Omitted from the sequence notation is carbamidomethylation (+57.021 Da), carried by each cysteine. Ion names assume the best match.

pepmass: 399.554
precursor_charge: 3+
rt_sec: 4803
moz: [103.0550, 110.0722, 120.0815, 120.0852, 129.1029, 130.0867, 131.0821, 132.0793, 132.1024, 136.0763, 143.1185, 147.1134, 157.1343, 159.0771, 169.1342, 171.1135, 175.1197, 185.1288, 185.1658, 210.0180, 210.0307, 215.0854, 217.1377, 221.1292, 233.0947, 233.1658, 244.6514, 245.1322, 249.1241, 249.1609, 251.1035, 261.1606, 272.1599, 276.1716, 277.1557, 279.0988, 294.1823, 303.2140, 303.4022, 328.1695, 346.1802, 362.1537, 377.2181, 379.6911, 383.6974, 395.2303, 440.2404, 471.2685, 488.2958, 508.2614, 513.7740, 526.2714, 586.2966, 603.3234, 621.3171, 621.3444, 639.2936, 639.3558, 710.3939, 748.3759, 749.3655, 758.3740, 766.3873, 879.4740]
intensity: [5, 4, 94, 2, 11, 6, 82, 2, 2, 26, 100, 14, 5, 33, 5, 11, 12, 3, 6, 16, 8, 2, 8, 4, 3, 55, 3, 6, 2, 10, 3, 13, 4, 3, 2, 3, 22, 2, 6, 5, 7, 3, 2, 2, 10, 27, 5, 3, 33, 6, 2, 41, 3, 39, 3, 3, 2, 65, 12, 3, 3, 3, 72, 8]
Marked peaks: 175.1197 = y1, 303.2140 = y2, 488.2958 = y4, 244.6514 = y4^2, 603.3234 = y5, 383.6974 = y6^2, 879.4740 = y7, 440.2404 = y7^2, 513.7740 = y8^2, 171.1135 = b2, 766.3873 = b7, 471.2685 = y4-NH3, 586.2966 = y5-NH3, 749.3655 = y6-NH3, 748.3759 = b7-H2O, 143.1185 = a2, 233.1658 = IF-CO internal, 249.1609 = LY-CO internal, 251.1035 = YD-CO internal, 261.1606 = IF internal, 277.1557 = LY internal, 279.0988 = YD internal, 120.0815 = imm. F, 136.0763 = imm. Y
Sequence: GIFLYDGQKR, 0.99
Elemental formula: C55H85N15O15
Monoisotopic mass: 1195.6350 Da
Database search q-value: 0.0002
Protein: Trifunctional enzyme subunit alpha, mitochondrial (Mtpalpha, Q9V397)
Protein's organism: Drosophila melanogaster
Stretches of unproven order: G1-I2

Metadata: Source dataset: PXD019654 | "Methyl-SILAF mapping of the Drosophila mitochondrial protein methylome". Organism of origin: Drosophila melanogaster. Proteolysis: trypsin. The data were collected using HCD fragmentation.